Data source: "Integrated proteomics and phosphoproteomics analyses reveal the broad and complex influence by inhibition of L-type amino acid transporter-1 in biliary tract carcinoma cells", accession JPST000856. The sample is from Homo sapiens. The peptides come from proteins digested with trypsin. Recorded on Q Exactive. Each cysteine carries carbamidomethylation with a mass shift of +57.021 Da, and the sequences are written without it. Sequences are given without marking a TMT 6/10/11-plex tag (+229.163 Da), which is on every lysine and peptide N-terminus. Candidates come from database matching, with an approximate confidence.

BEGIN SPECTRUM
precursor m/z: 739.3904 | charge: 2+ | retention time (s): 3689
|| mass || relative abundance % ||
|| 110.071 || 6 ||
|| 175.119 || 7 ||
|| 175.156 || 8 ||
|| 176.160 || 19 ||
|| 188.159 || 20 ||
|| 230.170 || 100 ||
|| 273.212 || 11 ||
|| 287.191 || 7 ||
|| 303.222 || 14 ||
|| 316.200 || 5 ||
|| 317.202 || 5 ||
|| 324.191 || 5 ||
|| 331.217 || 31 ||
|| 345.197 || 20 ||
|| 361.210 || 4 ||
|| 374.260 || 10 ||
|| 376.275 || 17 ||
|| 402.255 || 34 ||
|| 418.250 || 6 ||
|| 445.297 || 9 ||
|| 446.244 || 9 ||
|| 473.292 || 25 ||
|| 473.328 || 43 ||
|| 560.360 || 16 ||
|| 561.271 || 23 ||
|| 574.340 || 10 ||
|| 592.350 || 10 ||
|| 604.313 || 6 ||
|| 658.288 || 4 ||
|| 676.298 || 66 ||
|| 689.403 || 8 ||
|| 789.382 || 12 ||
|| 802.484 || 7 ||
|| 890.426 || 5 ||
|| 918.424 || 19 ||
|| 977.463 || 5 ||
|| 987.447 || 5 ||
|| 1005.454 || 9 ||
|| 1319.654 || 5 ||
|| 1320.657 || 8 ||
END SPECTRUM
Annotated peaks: tag ion (230.170); a1 (317.202); b1 (345.197); y1 (376.275); a2 (418.250); b2 (446.244); y2 (473.328); y3 (560.360); b3 (561.271); b4-H2O (658.288); b4 (676.298); y4 (689.403); b5 (789.382); y5 (802.484); a6 (890.426); b6 (918.424); a7 (977.463); b7-H2O (987.447); b7 (1005.454)
Assignment: DTDDIESPK (99%)
Precursor error: -3.4 ppm
Explained intensity: 60%
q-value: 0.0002
Protein's organism: Homo sapiens
Precursor neutral mass: 1476.766 Da